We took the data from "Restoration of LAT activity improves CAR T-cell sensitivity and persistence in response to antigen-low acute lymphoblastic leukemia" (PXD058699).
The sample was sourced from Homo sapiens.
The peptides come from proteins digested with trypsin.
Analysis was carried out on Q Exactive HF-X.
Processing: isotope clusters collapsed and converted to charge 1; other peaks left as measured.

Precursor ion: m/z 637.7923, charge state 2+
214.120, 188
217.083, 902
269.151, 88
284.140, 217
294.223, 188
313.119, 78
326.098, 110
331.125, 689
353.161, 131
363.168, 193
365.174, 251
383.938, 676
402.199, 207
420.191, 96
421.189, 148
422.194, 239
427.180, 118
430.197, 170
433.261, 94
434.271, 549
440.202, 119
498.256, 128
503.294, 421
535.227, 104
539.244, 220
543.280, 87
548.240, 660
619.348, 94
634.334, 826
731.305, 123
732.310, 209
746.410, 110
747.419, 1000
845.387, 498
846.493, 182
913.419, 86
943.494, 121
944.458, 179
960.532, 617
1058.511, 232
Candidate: SENVLMS[Phospho]PWK[Label:2H(4)]
Assignment confidence: 99%
Mods: phosphorylation on S7 and a SILAC label on K10 | Calculated mass: 1273.5716 Da | Matched intensity: 64% | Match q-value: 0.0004 | Protein match: Protein TASOR 2 (TASOR2, Q5VWN6) | Position in protein: 13-22 | Observed mass: 1273.570 Da | Residues the ladder does not order: S1-E2, M6-S7, P8-K10
Peak assignments: int(NV) at 214.12, b2 at 217.08, int(PW) at 284.14, b3-H2O at 313.12, b3 at 331.13, a4 at 402.20, b4 at 430.20, y3 at 434.27, y4-H3PO4 at 503.29, b5 at 543.28, y5-H3PO4 at 634.33, y5 at 732.31, y6-H3PO4 at 747.42, y6 at 845.39, y7-H3PO4 at 846.49, y7 at 944.46, y8-H3PO4 at 960.53, y8 at 1058.51